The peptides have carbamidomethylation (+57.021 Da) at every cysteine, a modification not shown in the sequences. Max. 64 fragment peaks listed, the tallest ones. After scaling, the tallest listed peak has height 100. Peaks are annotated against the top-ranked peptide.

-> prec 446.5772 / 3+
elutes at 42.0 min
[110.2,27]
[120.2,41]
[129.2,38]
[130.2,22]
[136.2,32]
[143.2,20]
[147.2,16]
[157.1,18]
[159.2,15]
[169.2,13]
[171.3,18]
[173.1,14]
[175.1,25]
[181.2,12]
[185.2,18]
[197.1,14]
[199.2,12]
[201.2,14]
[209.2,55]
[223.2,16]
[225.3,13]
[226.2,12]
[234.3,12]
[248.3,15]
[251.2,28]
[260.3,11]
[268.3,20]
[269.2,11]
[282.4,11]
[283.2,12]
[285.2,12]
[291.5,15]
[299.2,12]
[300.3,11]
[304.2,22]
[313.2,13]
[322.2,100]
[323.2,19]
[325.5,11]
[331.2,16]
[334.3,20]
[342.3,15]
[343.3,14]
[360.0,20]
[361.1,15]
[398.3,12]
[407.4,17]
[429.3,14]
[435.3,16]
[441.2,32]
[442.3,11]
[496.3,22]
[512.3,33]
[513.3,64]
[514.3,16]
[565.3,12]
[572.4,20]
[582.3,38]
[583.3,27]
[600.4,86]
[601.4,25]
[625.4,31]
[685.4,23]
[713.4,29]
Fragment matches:
  304.2 y3
  441.2 y4
  512.3 y5
  625.4 y6
  313.2 y6^2
  285.2 b2
  143.2 b2^2
  398.3 b3
  513.3 b4
  600.4 b5
  713.4 b6
  173.1 y2-18
  496.3 b4-17
  582.3 b5-18
  572.4 a5
  110.2 imm H
  442.3 y4 13C
  514.3 b4 13C
  601.4 b5 13C
Peptide candidates: {"QRLDSLLAHLGD": "confident"}
Explained intensity: 37%; Cleavages seen: 8 of 11; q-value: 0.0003; Protein match: UPF0502 protein YceH (yceH, Q8X8M9); Protein's organism: Escherichia coli; Measured neutral mass: 1336.710 Da; Order taken from the database: Q1-R2, L10-D12

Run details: Sample from Escherichia coli. Sample conditions: material: cell pellet; medium: Mueller-Hinton II broth; time: overnight culture. Digestion enzyme: trypsin. Setup: Orbitrap Fusion Lumos, HCD. The fragment scans are low resolution (about ±0.5 m/z).